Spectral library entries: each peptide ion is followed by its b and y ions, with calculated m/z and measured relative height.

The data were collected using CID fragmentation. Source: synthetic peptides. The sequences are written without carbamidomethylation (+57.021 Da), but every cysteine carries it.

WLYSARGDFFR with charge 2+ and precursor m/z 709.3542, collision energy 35
300.171,6 b2
322.187,2 y2
399.206,1 y6^2+
417.716,1 b7^2+
434.725,6 y7^2+
463.234,2 b3
469.256,100 y3
478.241,2 y8^2+
550.266,1 b4
559.773,6 y9^2+
584.283,3 y4
616.315,5 y10^2+
641.304,12 y5
777.404,7 b6
797.405,1 y6
834.426,1 b7
949.453,95 b8
955.474,2 y8
1096.521,4 b9
1118.538,1 y9
1243.589,12 b10

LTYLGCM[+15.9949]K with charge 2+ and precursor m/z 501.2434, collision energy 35
215.139,25 b2
294.148,2 y2
378.202,15 b3
394.177,42 y6^2+
444.701,8 y7^2+
454.179,6 y3
491.286,24 b4
511.200,69 y4
548.308,2 b5
624.284,40 y5
787.348,100 y6
855.374,2 b7
888.395,9 y7

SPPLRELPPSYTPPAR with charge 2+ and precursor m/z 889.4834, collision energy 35
440.262,29 y4
493.259,7 y9^2+
537.801,7 b10^2+
541.309,11 y5
551.330,11 b5
614.322,7 y11^2+
619.332,7 b11^2+
669.856,4 b12^2+
680.373,21 b6
692.373,11 y12^2+
704.373,14 y6
748.915,11 y13^2+
766.909,11 b14^2+
791.405,7 y7
793.457,36 b7
797.441,54 y14^2+
845.967,50 y15^2+
985.510,100 y9
1074.594,11 b10
1098.594,36 y10
1227.637,29 y11
1237.658,11 b11
1338.705,32 b12
1435.758,4 b13
1603.848,14 b15

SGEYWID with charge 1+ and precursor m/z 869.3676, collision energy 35
433.208,5 y3
437.167,3 b4
596.271,4 y4
623.246,42 b5
725.314,1 y5
736.330,100 b6
782.336,2 y6

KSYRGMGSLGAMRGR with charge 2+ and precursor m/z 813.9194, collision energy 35
535.299,33 b4
698.353,67 b13^2+
726.864,100 b14^2+
1092.540,33 y11
1452.720,17 b14

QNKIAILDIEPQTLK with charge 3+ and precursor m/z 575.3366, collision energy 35
243.109,6 b2
260.197,2 y2
293.682,8 y5^2+
334.708,2 b6^2+
358.203,5 y6^2+
361.245,6 y3
371.204,2 b3
391.250,8 b7^2+
414.745,16 y7^2+
448.764,26 b8^2+
472.258,9 y8^2+
484.288,4 b4
489.303,3 y4
505.306,37 b9^2+
528.800,17 y9^2+
555.325,19 b5
585.342,2 y10^2+
586.356,100 y5
618.353,1 b11^2+
668.409,20 b6
677.403,3 y12^2+
682.383,6 b12^2+
715.398,57 y6
732.906,7 b13^2+
741.451,3 y13^2+
781.493,16 b7
789.448,7 b14^2+
798.472,3 y14^2+
828.483,13 y7
896.520,20 b8
943.509,13 y8
1009.604,3 b9
1056.594,1 y9
1138.647,2 b10

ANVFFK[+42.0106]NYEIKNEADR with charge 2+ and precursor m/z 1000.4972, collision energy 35
285.156,11 b3
290.146,4 y2
361.183,15 y3
432.224,20 b4
487.749,10 y8^2+
490.226,28 y4
513.756,7 b8^2+
569.280,13 y9^2+
578.277,8 b9^2+
579.293,10 b5
604.269,70 y5
626.302,4 y10^2+
634.819,5 b10^2+
711.355,15 y11^2+
732.363,100 y6
749.398,19 b6
755.888,15 b12^2+
784.889,12 y12^2+
845.448,94 y7
855.928,8 b14^2+
858.423,62 y13^2+
863.441,8 b7
907.957,21 y14^2+
913.441,10 b15^2+
964.979,69 y15^2+
974.490,79 y8
1026.504,7 b8
1137.553,36 y9
1155.547,23 b9
1251.596,99 y10
1268.631,26 b10
1396.726,1 b11
1421.702,51 y11
1510.769,6 b12
1568.770,43 y12
1639.812,15 b13
1710.849,5 b14
1715.839,13 y13
1825.875,41 b15

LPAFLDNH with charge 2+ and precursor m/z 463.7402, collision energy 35
156.077,2 y1
211.144,10 b2
270.120,8 y2
282.181,6 b3
358.672,2 y6^2+
385.147,6 y3
407.198,100 y7^2+
429.250,6 b4
498.231,12 y4
542.334,2 b5
645.299,12 y5
657.361,12 b6
716.336,24 y6
813.389,14 y7

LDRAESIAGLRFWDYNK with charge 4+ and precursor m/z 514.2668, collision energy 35
293.153,1 b5^2+
336.669,2 b6^2+
393.211,10 b7^2+
424.219,25 y3
428.730,10 b8^2+
456.257,1 b4
457.241,1 b9^2+
461.579,6 y11^3+
490.589,2 y12^3+
505.940,3 b13^3+
539.246,1 y4
557.283,1 y14^3+
571.293,6 y8^2+
585.299,7 b5
598.637,1 b15^3+
599.804,68 y9^2+
609.316,2 y15^3+
635.322,100 y10^2+
636.651,12 b16^3+
647.659,4 y16^3+
672.331,12 b6
691.864,4 y11^2+
725.325,2 y5
735.380,5 y12^2+
785.415,10 b7